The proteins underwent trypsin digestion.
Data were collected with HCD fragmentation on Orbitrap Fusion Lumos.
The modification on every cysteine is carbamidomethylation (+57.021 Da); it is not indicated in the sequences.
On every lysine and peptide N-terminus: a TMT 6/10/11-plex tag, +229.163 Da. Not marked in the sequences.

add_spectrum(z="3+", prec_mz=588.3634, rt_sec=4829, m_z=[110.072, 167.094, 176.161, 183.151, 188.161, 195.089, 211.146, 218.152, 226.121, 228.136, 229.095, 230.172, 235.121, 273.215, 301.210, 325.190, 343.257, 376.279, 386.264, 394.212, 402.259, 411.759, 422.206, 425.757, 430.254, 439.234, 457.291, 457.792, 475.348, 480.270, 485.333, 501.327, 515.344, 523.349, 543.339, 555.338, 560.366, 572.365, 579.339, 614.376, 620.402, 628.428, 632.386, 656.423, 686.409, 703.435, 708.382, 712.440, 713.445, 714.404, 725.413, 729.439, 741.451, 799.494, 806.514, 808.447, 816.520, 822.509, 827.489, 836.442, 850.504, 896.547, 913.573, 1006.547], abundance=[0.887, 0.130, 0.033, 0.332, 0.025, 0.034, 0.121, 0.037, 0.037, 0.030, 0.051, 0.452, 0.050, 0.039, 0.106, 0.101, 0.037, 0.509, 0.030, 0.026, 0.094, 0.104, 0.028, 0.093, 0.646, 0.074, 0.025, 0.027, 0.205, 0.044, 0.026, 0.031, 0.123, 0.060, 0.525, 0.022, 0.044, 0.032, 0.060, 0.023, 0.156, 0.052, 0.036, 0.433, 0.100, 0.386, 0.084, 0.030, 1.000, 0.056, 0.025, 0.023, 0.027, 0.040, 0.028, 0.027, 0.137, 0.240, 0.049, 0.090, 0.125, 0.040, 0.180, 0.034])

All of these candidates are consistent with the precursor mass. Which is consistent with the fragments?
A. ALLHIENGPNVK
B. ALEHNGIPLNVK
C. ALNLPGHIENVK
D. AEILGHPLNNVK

D fits best.

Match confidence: 0.99
Labelled peaks: 713.45 b5+ | 110.07 imm. H | 430.25 b2+ | 543.34 b3+ | 376.28 y1+ | 230.17 whole tag | 656.42 b4+ | 703.44 y4+ | 183.15 int(PL-CO) | 822.51 a6+ | 475.35 y2+ | 913.57 y6+ | 816.52 y5+ | 167.09 int(GH-CO) | 850.50 b6+ | 515.34 a3+ | 211.15 int(PL) | 301.21 b1+ | 325.19 int(PLN) | 686.41 y4-NH3+ | 402.26 a2+ | 425.76 b6++ | 439.23 int(PLNN) | 579.34 b9-NH3++ | 628.43 a4+ | 229.10 int(NN) | 235.12 int(HP) | 896.55 y6-NH3+ | 799.49 y5-NH3+ | 273.22 a1+ | 195.09 int(GH) | 572.37 y3-NH3+ | 228.14 int(LN) | 457.79 y6++ iso1 | 457.29 y6++